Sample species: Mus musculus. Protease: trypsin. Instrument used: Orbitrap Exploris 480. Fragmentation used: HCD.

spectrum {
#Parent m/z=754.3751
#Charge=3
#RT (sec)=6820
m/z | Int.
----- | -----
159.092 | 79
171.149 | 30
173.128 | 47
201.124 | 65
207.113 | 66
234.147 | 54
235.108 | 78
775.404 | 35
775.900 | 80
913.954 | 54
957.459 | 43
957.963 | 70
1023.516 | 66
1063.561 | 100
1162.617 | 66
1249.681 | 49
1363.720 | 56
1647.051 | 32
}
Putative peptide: FSLSGGYWNSVSDTAKDLVSK [probable]
Modifications: none
Calculated monoisotopic mass: 2260.1012 Da
Precursor mass error: +1.0 ppm
Intensity explained: 81%
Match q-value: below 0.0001
Source protein: Ribosomal protein S6 kinase alpha-3 (Rps6ka3, P18654)
Location: 638-658
Neutral mass: 2260.103 Da
Residues whose order the peaks leave open: F1-S2, G5-Y7, S12-V19, S20-K21
Labelled peaks:
- imm W, 159.092
- internal SL-CO, 173.128
- internal SL, 201.124
- a2, 207.113
- y2, 234.147
- b2, 235.108
- y14^2+, 775.404
- y17^2+, 913.954
- y18^2+, 957.459
- y18^2+ 13C, 957.963
- y10, 1063.561
- y11, 1162.617
- y12, 1249.681
- y13, 1363.720